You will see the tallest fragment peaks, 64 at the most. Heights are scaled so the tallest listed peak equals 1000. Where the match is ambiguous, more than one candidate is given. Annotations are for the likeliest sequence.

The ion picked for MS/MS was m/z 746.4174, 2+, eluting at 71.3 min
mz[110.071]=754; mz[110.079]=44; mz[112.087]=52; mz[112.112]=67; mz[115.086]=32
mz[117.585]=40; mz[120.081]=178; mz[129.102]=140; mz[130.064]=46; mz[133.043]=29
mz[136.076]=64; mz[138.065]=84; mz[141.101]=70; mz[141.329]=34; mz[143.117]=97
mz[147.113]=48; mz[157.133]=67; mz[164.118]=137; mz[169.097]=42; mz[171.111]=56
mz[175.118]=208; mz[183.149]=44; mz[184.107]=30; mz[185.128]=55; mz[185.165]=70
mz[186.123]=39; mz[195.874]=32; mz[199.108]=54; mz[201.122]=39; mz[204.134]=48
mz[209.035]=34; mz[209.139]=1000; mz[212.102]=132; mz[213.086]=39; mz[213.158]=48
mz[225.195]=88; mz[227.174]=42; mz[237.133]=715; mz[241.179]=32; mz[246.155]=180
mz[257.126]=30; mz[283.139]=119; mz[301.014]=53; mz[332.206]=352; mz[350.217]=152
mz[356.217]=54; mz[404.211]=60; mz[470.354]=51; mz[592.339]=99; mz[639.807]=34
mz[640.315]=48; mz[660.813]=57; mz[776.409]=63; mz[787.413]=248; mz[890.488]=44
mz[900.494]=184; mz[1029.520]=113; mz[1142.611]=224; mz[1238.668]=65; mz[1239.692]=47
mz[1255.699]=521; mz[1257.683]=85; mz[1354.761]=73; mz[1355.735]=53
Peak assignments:
mz,ion
175.118,y_1 +R
246.155,y_2 +A
787.413,y_7
900.494,y_8 +L
1029.520,y_9 +E
1142.611,y_10 +L
1255.699,y_11 +I
1354.761,y_12 +V
237.133,b_2 +HV
350.217,b_3 +I
592.339,b_5 +LE
1238.668,y_11-NH3
332.206,b_3-H2O
209.139,a_2
157.133,int IA-CO
185.128,int IA
185.165,int VI-CO
213.158,int VI
227.174,int IL
356.217,int ILE
110.071,imm H
112.087,imm R-NH3
Top candidate: HVILELPMIAEAR
Match probability: 99%
PTMs: none
Precursor error: -5.1 ppm
Explained intensity: 67%
From protein: Ribosome maturation factor RimP (yhbC, A0A0K2GJ05)
Neutral mass: 1490.820 Da

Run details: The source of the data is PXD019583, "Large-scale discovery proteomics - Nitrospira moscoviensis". organism=Nitrospira moscoviensis. Experimental condition: run type: fraction series; strain: M-1; genome: NZ_CP011801.1; material: cells; medium: NOB mineral salts medium with nitrite; setting: membrane bioreactor, steady state; extract: soluble protein fraction, high pH reversed-phase fractionated; fraction: high pH fraction 6. The proteins underwent trypsin digestion. Recorded on Q Exactive.